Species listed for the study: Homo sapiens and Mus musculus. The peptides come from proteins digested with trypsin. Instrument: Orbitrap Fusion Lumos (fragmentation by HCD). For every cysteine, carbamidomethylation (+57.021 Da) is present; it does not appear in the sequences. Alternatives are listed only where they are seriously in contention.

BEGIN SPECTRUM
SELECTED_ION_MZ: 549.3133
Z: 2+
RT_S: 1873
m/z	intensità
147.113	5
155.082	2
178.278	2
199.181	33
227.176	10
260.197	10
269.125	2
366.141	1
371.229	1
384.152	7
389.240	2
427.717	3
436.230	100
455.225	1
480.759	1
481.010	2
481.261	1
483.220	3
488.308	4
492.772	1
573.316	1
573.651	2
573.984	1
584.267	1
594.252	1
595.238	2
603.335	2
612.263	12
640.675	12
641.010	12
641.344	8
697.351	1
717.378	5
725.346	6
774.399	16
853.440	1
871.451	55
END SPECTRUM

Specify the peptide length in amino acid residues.
The peptide is 10 residues long.

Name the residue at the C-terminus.
Lysine [K].

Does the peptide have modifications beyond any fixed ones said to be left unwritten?
No reportable modification.

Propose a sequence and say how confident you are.
* LLPGNDVEIK (confidence 0.99)

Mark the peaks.
147.113  y1
155.082  internal-PG
199.181  a2
227.176  b2
260.197  y2
269.125  internal-PGN
371.229  y3-H2O
384.152  internal-PGND
389.240  y3
427.717  y8-NH3^2+
436.230  y8^2+
483.220  internal-PGNDV
488.308  y4
492.772  y9^2+
603.335  y5
612.263  internal-PGNDVE
717.378  y6
774.399  y7
853.440  y8-H2O
871.451  y8

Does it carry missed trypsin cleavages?
No missed cleavages.

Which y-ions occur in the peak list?
y1, y2, y3, y4, y5, y6, y7, y8 and y9.